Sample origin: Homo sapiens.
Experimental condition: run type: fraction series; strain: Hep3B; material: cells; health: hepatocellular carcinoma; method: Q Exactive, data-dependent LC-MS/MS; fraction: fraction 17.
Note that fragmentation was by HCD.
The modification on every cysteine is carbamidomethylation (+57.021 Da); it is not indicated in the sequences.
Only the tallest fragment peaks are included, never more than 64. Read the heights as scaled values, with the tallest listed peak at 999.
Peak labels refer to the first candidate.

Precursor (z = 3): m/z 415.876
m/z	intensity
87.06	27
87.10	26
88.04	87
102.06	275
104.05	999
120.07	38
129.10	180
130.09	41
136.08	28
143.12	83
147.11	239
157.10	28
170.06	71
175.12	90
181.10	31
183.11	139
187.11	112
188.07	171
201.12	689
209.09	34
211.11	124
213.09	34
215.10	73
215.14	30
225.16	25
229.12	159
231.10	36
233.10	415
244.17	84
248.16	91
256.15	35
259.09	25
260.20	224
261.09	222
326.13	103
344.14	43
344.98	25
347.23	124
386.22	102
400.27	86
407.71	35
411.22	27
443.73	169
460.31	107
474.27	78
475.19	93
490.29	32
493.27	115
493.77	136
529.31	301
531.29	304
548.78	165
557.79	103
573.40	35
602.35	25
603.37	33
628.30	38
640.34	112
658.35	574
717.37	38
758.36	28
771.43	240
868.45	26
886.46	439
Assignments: [(147.11, "y1 +K"), (244.17, "y2 +P"), (400.27, "y3 +R"), (529.31, "y4 +E"), (658.35, "y5 +E"), (771.43, "y6 +I"), (386.22, "y6++"), (886.46, "y7 +D"), (443.73, "y7++"), (493.27, "y8++ +V"), (557.79, "y9++ +E"), (261.09, "b2 +ME"), (475.19, "b4 +VD"), (129.10, "y1-H2O"), (130.09, "y1-NH3"), (256.15, "y4-H2O++"), (640.34, "y5-H2O"), (868.45, "y7-H2O"), (548.78, "y9-H2O++"), (233.10, "a2"), (187.11, "internal-VD-CO"), (201.12, "internal-EV-CO"), (211.11, "internal-EV-H2O"), (215.10, "internal-VD"), (229.12, "internal-EV"), (231.10, "internal-EE-CO"), (259.09, "internal-EE"), (326.13, "internal-EVD-H2O"), (344.14, "internal-EVD"), (88.04, "imm D"), (102.06, "imm E"), (104.05, "imm M"), (493.77, "y8++ M+1")]
Candidates:
#1 MEVDIEERPK (prob. 99%)
Modifications: none
Calculated mass: 1244.6071 Da
Matched intensity: 76%
Backbone bonds with an ion: 9 of 9
From protein: Nucleolar protein 16 (NOP16, Q9Y3C1)
Protein positions: 76-85
Organism: Homo sapiens
Residues the ladder does not order: none